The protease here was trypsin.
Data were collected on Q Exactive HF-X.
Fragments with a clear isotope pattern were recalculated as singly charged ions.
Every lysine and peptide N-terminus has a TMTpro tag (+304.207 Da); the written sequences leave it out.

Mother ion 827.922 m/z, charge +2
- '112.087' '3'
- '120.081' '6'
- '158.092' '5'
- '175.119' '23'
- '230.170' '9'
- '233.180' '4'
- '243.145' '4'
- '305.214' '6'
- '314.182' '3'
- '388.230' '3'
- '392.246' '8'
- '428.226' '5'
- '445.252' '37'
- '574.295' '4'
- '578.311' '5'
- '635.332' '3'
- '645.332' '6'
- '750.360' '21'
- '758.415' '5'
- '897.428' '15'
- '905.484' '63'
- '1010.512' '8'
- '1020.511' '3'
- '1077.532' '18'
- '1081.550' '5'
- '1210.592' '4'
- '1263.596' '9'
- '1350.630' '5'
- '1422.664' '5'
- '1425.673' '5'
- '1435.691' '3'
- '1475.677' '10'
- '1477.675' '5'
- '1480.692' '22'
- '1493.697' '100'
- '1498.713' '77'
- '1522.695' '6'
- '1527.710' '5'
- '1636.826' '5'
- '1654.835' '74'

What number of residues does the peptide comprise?
14 residues long.

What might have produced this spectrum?
1. SGEGDFLAEGGGVR (99%)

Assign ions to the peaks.
1654.835 is p, 905.484 is y9, 445.252 is y5, 175.119 is y1, 750.360 is b5, 1077.532 is y11, 897.428 is b6, 1263.596 is y13, 1010.512 is b7, 392.246 is b1, 120.081 is imm. F, 645.332 is y7, 305.214 is tag ion, 158.092 is y1-NH3, 578.311 is b3, 1081.550 is b8, 428.226 is y5-NH3, 758.415 is y8, 574.295 is y6, 1210.592 is b9, 1020.511 is y10, 388.230 is y4, 635.332 is b4, 112.087 is imm. R-NH3, 314.182 is y3-NH3